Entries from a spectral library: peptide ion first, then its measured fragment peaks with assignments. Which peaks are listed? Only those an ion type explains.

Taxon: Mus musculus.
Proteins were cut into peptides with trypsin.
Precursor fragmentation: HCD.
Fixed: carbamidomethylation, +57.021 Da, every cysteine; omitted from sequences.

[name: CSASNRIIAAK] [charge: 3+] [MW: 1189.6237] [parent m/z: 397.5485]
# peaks
129.10: 100 y1-H2O
130.09: 77 y1-NH3
133.04: 53 a1
147.11: 71 y1
200.14: 10 y2-H2O
201.12: 6 y2-NH3
218.15: 39 y2
220.07: 27 a2
248.07: 8 b2
289.19: 22 y3
329.64: 5 b6-H2O 2+
338.64: 6 b6 2+
358.18: 8 int(SNR)
386.18: 5 b7-H2O 2+
393.25: 5 y7 2+
402.27: 8 y4
429.22: 11 int(ASNR)
436.77: 24 y8 2+
472.29: 15 y9 2+
515.80: 10 y10 2+
872.53: 7 y8
Certainty: 99%

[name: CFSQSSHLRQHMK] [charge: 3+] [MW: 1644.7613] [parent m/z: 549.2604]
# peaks
101.07: 8 imm. Q
104.05: 7 imm. M
110.07: 100 imm. H
120.08: 31 imm. F
129.10: 70 y1-H2O
130.09: 27 y1-NH3
133.04: 26 a1
147.11: 34 y1
216.10: 9 int(SQ)
251.15: 7 int(HL)
278.15: 12 y2
280.11: 70 a2
308.11: 6 b2
395.14: 5 b3
415.21: 12 y3
562.29: 7 y9 2+
617.81: 6 y10-NH3 2+
669.84: 20 y11 2+
682.34: 15 y5-NH3
699.37: 6 y5
743.37: 5 y12 2+
812.46: 5 y6
1123.58: 4 y9
Certainty: 99%